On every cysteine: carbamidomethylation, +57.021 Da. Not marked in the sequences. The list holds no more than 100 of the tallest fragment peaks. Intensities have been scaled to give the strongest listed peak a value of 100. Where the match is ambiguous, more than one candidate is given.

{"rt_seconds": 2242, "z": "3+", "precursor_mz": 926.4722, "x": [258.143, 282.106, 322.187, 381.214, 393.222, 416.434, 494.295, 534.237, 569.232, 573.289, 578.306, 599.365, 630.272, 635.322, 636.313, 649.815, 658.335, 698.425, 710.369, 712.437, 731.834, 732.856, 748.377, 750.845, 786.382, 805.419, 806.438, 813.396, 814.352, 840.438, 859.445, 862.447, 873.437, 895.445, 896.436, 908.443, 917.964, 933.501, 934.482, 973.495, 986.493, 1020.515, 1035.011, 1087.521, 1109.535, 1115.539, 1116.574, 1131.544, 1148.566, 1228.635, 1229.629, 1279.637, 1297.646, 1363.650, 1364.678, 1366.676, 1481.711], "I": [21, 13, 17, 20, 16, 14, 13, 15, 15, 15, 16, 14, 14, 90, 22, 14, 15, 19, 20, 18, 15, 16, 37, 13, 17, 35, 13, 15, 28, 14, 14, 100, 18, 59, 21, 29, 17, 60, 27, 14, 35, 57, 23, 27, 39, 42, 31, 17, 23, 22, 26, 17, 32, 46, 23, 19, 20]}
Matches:
1. SPPVLTDYIELSVGGTQSAGGIGGQAFR, very strong
Formula: C122H193N33O41 | Error: -3.0 ppm | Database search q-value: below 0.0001 | Protein match: Oxygen-dependent FAD-linked oxidoreductase (MXAN_6144, Q1CZ98) | Organism: Myxococcus xanthus | Measured neutral mass: 2776.395 Da | Order not shown by the fragments: S1-V4, T6-D7, S12-V13, G14-T16, G21-I22, G24-Q25, F27-R28
Peak labels:
862.447,y9
635.322,y6
933.501,y10
1020.515,y11
1363.650,y15
1115.539,b10
805.419,y8
1297.646,b12-H2O
1229.629,b11 iso1
1148.566,y12
1228.635,b11
896.436,y19²⁺
381.214,b4
710.369,b7
873.437,b8
322.187,y2
1131.544,y12-NH3
393.222,y3
578.306,y5
494.295,b5

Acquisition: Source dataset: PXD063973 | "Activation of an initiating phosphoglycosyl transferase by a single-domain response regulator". Taxonomy: Myxococcus xanthus DK 1622. Sample conditions: strain: DK1622 background; material: cells. The digesting enzyme was trypsin. Data were collected with HCD fragmentation on Orbitrap Exploris 480.